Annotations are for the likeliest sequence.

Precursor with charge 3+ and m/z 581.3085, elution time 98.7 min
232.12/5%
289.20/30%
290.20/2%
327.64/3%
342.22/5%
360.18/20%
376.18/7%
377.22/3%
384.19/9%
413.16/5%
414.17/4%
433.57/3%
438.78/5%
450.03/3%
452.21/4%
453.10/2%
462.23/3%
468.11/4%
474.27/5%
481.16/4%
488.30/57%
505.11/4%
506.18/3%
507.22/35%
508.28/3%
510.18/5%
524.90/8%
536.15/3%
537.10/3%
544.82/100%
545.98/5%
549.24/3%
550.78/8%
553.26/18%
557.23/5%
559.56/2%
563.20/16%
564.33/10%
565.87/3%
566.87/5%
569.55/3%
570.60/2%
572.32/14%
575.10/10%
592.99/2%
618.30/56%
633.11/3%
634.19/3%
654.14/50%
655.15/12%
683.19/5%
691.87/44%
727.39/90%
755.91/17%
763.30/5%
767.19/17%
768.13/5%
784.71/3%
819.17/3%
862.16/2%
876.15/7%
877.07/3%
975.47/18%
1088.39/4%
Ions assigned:
m/z 544.82: b8^2
m/z 727.39: b11^2
m/z 488.30: b7^2
m/z 618.30: b9^2
m/z 654.14: y6
m/z 691.87: b10^2
m/z 507.22: y5
m/z 289.20: y3
m/z 360.18: y4
m/z 975.47: b7
m/z 755.91: b12^2
m/z 767.19: y7
m/z 655.15: y6 isotope
m/z 575.10: y11^2 or b3-18
m/z 384.19: y7^2
m/z 232.12: y2
m/z 768.13: y7 isotope
m/z 508.28: y5 isotope
m/z 462.23: y9^2
Candidate sequences:
- [TMT6plex]-TFDPEGVLFFAGGR - 0.99
Modifications: a TMT 6/10/11-plex tag on the N-terminus
Precursor mass error: -0.1 ppm
Explained intensity: 73%
Cleavages seen: 7 of 13
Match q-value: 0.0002
From protein: Growth arrest-specific protein 6 (Gas6, Q61592)
Residues: 324-337

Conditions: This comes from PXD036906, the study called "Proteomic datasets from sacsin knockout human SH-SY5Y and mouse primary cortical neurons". The sample is from Mus musculus. Peptides were produced with trypsin as the protease. The peptide ions were fragmented by CID. MS2 resolution: low (0.5 m/z tolerance).